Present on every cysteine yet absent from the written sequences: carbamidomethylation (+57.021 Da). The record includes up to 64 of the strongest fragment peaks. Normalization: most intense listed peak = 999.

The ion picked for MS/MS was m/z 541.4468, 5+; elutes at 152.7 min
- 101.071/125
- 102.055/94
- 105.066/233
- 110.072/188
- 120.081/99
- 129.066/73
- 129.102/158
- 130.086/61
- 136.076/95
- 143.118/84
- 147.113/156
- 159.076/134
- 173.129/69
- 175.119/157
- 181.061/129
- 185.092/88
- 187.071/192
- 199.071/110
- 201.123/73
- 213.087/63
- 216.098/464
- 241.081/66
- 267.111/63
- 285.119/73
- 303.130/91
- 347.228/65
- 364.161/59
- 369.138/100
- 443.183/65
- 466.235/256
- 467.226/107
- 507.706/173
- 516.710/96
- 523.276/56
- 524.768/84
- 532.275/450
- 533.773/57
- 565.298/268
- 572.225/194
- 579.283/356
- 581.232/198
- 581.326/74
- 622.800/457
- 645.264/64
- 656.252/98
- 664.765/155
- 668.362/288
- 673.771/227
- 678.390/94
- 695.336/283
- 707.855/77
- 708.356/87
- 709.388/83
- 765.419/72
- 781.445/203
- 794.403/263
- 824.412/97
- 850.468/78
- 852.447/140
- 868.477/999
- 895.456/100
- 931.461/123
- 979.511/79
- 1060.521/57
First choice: QEQGHHGQ[Deamidated]EEQGLSPEHVEVYER
P(correct): 40%
Other possibilities: Q[Deamidated]EQGHHGQEEQGLSPEHVEVYER, 35%; QEQ[Deamidated]GHHGQEEQGLSPEHVEVYER, 20%
The doubt is over which residue is modified.
From protein: Protamine-2 (PRM2, P04554)
Residues: 24-46
Organism: Homo sapiens
Neutral mass: 2702.198 Da
Ions assigned for the leading candidate: 175.119: y1 +R, 467.226: y3 +YE, 695.336: y5 +EV, 794.403: y6 +V, 931.461: y7 +H, 466.235: y7^2+, 579.283: y9^2+ +PE, 622.800: y10^2+ +S, 707.855: y12^2+ +GL, 516.710: b9^2+, 581.232: b10^2+ +E, 645.264: b11^2+ +Q, 673.771: b12^2+ +G, 241.081: b2-NH3, 369.138: b3-NH3, 507.706: b9-H2O^2+, 572.225: b10-H2O^2+, 664.765: b12-H2O^2+, 101.071: a1, 364.161: int. PEH, 102.055: immonium E, 110.072: immonium H, 136.076: immonium Y, 708.356: y12^2+ 13C

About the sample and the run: The sample was sourced from Homo sapiens. Recorded for this sample: material: ejaculated spermatozoa. How were the ions fragmented? By HCD.